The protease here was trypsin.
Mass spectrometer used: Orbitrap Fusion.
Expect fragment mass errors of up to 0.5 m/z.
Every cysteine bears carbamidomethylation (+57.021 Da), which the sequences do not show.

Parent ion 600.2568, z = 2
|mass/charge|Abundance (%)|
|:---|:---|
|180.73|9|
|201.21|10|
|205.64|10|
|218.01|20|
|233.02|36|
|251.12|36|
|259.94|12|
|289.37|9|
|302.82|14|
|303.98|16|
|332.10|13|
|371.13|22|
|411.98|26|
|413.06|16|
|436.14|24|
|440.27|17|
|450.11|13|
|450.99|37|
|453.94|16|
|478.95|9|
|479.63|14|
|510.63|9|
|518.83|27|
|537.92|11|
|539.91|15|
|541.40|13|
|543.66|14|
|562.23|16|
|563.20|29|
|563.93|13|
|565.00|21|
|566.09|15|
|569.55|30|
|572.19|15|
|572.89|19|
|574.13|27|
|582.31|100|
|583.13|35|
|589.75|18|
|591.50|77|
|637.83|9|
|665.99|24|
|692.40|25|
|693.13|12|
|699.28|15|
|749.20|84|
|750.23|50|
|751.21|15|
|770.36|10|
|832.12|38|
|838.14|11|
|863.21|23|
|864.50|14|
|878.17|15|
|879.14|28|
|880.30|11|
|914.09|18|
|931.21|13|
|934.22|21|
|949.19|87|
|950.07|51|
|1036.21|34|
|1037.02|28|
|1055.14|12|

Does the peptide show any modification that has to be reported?
Nope.

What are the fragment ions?
218.01: y2 | 233.02: b2-H2O | 251.12: b2 | 303.98: b3-H2O | 450.99: b4 | 518.83: y10++ | 563.20: y5 | 591.50: prec-H2O++ | 749.20: y7 | 750.23: y7 isotope | 878.17: y8 | 949.19: y9 | 950.07: y9 isotope | 1036.21: y10

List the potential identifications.
YSAEGESEEAK, 99%

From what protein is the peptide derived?
Fructose-bisphosphate aldolase (KP509_10G074300, A0A8T2U2Q9), residues 373 to 383; it is shared, with other genes numbering 1.